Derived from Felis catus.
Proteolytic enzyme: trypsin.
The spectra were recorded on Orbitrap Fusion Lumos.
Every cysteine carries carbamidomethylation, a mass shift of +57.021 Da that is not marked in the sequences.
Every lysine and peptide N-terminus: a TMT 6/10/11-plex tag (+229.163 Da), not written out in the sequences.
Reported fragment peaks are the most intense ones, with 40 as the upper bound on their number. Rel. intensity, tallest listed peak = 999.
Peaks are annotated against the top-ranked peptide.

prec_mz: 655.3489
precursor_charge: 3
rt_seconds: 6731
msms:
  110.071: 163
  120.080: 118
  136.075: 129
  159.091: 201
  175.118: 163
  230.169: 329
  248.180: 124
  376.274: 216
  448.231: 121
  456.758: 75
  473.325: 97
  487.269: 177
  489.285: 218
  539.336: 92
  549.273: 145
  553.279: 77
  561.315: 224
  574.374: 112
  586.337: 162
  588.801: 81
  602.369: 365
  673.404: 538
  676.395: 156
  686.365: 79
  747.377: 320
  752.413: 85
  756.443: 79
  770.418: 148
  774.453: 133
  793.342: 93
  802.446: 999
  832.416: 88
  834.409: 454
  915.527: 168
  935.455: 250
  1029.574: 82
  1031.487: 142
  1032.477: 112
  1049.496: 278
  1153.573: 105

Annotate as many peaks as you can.
y1 +R	175.118
y3 +CI	448.231
y4 +L	561.315
y6 +GE	747.377
y7 +S	834.409
y8 +T	935.455
y9 +N	1049.496
b3 +TGT	489.285
b4 +L	602.369
b5 +A	673.404
b6 +E	802.446
b7 +L	915.527
b8 +N	1029.574
y9-H2O	1031.487
y9-NH3	1032.477
a4	574.374
a6	774.453
cleaved tag	230.169

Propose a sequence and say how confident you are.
{"TGTLAELNTSGELCIR": 0.99}

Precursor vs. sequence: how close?
The m/z should be 655.3489 in theory, so the error is +0.1 ppm.

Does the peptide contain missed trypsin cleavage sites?
No, none.